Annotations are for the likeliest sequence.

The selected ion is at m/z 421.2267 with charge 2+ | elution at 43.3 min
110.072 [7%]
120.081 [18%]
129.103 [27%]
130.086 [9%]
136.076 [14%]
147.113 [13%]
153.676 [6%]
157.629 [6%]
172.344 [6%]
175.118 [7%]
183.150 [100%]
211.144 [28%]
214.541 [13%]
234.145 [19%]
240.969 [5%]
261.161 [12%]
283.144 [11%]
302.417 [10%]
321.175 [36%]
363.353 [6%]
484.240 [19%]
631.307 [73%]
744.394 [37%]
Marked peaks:
y1 +K	147.113
y2 +S	234.145
y3 +S	321.175
y4 +Y	484.240
y5 +F	631.307
y6 +I	744.394
b2 +PI	211.144
y1-H2O	129.103
y1-NH3	130.086
a2	183.150
internal IF	261.161
immonium F	120.081
immonium Y	136.076
Best candidate: PIFYSSK [0.99]
PTMs: none
Formula: C41H60N8O11
Monoisotopic mass: 840.4382 Da
Share of listed intensity explained: 84%
Backbone bonds with an ion: 6 of 6
Protein: Complement component C6 (C6, P13671)
Location: 282-288
Peptide ends: one end was not made by the enzyme
Stretches of unproven order: none

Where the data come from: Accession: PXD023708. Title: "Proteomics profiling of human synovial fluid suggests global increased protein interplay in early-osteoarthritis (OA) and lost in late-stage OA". Origin (species): Homo sapiens. Conditions of this sample: material: synovial fluid; clinical group: knee osteoarthritis. enzyme=trypsin. Spectra were acquired by HCD fragmentation; the instrument was Q Exactive HF-X.